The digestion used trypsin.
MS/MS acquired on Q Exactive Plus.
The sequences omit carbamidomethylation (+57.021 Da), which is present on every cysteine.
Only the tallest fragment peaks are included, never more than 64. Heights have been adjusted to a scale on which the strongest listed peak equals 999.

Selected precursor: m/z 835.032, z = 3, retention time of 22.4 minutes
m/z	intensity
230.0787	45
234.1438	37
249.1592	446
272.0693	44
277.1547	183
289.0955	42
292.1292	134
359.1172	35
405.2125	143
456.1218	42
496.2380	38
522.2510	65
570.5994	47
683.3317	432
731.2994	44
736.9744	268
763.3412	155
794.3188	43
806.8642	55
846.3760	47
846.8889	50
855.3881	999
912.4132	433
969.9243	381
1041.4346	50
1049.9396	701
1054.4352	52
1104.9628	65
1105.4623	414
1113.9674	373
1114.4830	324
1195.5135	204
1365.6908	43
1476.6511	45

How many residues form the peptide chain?
Residues: 22.

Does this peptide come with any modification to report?
No, nothing to report.

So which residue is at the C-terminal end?
K, lysine.

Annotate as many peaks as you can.
| m/z | ion |
|---|---|
| 234.1438 | y2 +SK |
| 522.2510 | y6 |
| 683.3317 | y13^2 |
| 763.3412 | y14^2 +C |
| 806.8642 | y15^2 +S |
| 855.3881 | y16^2 +P |
| 912.4132 | y17^2 +N |
| 969.9243 | y18^2 +D |
| 1049.9396 | y19^2 +C |
| 1113.9674 | y20^2 +Q |
| 277.1547 | b2 +IY |
| 405.2125 | b3 +Q |
| 794.3188 | b6 +CDN |
| 846.3760 | y16-H2O^2 |
| 1041.4346 | y19-NH3^2 |
| 1104.9628 | y20-H2O^2 |
| 1105.4623 | y20-NH3^2 |
| 1054.4352 | b18-H2O^2 |
| 249.1592 | a2 |
| 230.0787 | int(DN) |
| 289.0955 | int(QC) |
| 292.1292 | int(YQ) |

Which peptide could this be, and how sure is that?
IYQCDNPSCPRPGCYISGGSSK, probability 0.99

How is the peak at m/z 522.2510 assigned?
The signal at m/z 522.2510 is annotated y6: the last 6 residues (SGGSSK), charge 1+.